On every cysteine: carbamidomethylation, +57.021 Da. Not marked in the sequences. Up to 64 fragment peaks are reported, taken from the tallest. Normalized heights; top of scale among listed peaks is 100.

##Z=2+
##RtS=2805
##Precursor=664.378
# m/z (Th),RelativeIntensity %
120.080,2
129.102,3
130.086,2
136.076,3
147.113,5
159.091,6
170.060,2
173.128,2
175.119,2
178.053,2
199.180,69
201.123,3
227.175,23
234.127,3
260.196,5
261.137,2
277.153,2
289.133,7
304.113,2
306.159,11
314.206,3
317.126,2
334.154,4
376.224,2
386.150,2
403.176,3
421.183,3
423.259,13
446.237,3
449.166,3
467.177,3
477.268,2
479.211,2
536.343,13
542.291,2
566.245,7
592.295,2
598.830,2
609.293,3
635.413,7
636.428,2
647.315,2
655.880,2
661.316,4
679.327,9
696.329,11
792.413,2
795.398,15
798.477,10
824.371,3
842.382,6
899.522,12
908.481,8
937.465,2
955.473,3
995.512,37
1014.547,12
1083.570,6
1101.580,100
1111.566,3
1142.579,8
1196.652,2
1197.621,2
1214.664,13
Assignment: LLSDTYVLYLK
Est. probability: 99%
Other possibilities: nothing close
Formula: C64H102N12O18
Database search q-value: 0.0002
Precursor neutral mass: 1326.741 Da
Peak identities: 147.113 -> y1, 260.196 -> y2, 423.259 -> y3, 536.343 -> y4, 635.413 -> y5, 798.477 -> y6, 899.522 -> y7, 1014.547 -> y8, 1101.580 -> y9, 1214.664 -> y10, 227.175 -> b2, 314.206 -> b3, 792.413 -> b7, 129.102 -> y1-H2O, 130.086 -> y1-NH3, 1083.570 -> y9-H2O, 542.291 -> y9-H2O++, 1196.652 -> y10-H2O, 598.830 -> y10-H2O++, 199.180 -> a2, 173.128 -> internal LS-CO, 201.123 -> internal LS, 277.153 -> internal LY, 304.113 -> internal SDT, 376.224 -> internal YVL, 467.177 -> internal SDTY, 477.268 -> internal TYVL, 479.211 -> internal DTYV, 136.076 -> immonium Y

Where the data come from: Digest: trypsin. Fragment spectra were generated by HCD and measured on LTQ Orbitrap Elite.